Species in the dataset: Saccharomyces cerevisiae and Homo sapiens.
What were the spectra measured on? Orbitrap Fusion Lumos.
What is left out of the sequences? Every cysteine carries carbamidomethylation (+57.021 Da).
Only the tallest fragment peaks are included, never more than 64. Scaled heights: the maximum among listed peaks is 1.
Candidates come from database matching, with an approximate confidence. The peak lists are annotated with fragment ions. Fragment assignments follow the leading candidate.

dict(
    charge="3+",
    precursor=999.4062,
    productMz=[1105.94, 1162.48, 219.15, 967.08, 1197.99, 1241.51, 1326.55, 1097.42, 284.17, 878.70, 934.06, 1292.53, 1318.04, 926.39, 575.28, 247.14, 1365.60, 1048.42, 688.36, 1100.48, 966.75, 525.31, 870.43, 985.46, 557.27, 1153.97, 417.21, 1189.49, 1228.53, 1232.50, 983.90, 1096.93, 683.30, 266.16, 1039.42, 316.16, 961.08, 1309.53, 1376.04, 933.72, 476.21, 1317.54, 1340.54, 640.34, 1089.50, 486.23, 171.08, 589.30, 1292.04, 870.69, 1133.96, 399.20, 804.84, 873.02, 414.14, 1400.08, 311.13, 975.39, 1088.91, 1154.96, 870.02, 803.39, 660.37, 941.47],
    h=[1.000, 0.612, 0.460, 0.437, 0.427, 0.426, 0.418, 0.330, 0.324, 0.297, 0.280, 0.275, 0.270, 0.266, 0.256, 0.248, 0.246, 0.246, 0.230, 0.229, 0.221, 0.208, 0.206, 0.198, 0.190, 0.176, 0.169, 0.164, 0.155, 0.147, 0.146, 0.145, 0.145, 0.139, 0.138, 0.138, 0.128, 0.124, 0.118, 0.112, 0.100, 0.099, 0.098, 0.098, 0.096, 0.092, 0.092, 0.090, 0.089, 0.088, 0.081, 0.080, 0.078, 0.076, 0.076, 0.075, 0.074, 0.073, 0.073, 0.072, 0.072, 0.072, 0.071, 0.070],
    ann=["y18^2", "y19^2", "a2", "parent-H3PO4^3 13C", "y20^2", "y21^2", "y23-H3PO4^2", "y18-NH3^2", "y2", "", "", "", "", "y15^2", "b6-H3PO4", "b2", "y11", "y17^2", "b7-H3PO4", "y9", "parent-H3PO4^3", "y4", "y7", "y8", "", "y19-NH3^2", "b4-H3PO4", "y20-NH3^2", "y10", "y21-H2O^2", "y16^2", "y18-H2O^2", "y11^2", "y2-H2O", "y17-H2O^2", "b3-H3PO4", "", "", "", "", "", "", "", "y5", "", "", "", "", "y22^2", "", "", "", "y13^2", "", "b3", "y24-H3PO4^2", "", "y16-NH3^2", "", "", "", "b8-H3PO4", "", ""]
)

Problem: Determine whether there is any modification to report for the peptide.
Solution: Yes, this peptide carries phosphorylation on S3.

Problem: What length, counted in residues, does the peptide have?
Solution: Peptide length = 25 residues.

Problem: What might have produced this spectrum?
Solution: VFS(ph)TSAIDEDNENEHQDDTEDQIHK
ID confidence: high

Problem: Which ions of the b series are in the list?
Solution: b2 and b3.

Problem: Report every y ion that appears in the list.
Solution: y2, y4, y5, y7, y8, y9, y10, y11, y13, y15, y16, y17, y18, y19, y20, y21 and y22.

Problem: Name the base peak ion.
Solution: m/z: 1105.94 | Ion: y18^2 | Description: the last 18 residues (DEDNENEHQDDTEDQIHK), charge 2+

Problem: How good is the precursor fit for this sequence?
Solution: The computed m/z is 999.4070; the error is therefore -0.8 ppm.